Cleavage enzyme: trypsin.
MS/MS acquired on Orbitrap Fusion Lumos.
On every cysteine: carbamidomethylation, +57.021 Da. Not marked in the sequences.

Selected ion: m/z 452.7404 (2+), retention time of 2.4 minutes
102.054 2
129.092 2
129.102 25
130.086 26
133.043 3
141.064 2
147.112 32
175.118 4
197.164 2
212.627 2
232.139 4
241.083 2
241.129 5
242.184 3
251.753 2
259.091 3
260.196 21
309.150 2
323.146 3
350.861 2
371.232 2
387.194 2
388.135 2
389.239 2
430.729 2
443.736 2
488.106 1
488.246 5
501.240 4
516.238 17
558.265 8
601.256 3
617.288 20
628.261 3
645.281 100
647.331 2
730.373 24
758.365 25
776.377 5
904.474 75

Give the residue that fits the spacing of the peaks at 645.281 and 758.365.
Observed difference: 113.084. Matching residue: leucine or isoleucine (L/I). Residue mass: 113.084.

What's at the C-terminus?
Residue: lysine (K).

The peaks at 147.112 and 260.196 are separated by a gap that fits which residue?
The gap is 113.084, which matches leucine or isoleucine (L/I), residue mass 113.084.

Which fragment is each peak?
y1 +K: 147.112
y2 +L: 260.196
y3 +E: 389.239
b3 +TRE: 387.194
b4 +E: 516.238
b5 +E: 645.281
b5++: 323.146
b6 +L: 758.365
y1-H2O: 129.102
y1-NH3: 130.086
y2-H2O: 242.184
y3-H2O: 371.232
b2-NH3: 241.129
b5-NH3: 628.261
a4: 488.246
a5: 617.288
a6: 730.373
precursor-H2O++: 443.736
precursor: 904.474
int(EE-H2O): 241.083
int(EE): 259.091
int(EEE): 388.135
imm(E): 102.054

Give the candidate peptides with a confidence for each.
1) TREEELK | high